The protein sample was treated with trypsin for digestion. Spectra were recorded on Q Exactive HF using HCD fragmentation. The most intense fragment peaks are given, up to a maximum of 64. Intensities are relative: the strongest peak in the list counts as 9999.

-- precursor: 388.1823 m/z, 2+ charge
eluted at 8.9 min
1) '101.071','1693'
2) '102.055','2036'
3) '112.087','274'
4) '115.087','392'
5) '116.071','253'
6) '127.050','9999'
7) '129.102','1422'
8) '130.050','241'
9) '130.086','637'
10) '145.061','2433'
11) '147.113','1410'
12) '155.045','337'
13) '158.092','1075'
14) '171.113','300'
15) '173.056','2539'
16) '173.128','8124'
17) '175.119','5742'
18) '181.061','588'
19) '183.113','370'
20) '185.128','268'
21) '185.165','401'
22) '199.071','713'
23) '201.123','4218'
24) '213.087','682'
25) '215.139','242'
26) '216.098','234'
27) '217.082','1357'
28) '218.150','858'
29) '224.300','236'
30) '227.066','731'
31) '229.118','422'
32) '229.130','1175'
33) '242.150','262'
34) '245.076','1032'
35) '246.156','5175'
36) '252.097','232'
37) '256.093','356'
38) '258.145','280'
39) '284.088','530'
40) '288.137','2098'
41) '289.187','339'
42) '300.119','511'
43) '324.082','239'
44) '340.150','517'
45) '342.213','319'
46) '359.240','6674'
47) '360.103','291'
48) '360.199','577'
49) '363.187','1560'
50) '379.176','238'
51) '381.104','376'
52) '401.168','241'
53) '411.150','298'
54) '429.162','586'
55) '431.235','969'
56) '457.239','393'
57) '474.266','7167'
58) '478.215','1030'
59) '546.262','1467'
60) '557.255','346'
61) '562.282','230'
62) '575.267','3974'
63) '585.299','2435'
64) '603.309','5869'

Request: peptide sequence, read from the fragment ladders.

The precursor ion at m/z 388.1823 carries charge 2+, so its neutral mass is 774.350 Da.

y ladder as read from the C-terminus, with water plus a proton (19.018) as the base:
y1 175.119: +156.101 = R
y2 246.156: +71.037 = A
y3 359.240: +113.084 = L/I
y4 474.266: +115.026 = D
y5 603.309: +129.043 = E
Delta (MH+ - last y): 172.05 = a gap that could be D + G

Partial sequence: [172.05 Da]EDLAR. Each L may be isoleucine.

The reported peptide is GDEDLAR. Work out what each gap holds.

172.05 = GD (calculated 172.048)
Calculated mass 774.351 Da; observed 774.350 Da.

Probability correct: 99%
Peak labels: {"474.27": "y4", "359.24": "y3", "603.31": "y5", "175.12": "y1", "246.16": "y2", "201.12": "internal DL-CO", "173.06": "b2", "585.30": "y5-H2O", "145.06": "a2", "102.06": "imm E", "217.08": "internal DE-CO", "229.13": "y2-NH3", "158.09": "y1-NH3", "245.08": "internal DE", "227.07": "internal DE-H2O", "284.09": "b3-H2O", "229.12": "internal DL", "457.24": "y4-NH3", "155.05": "b2-H2O", "342.21": "y3-NH3", "360.10": "internal DED", "112.09": "imm R-NH3", "185.13": "internal LA", "379.18": "parent-H2O 2+"}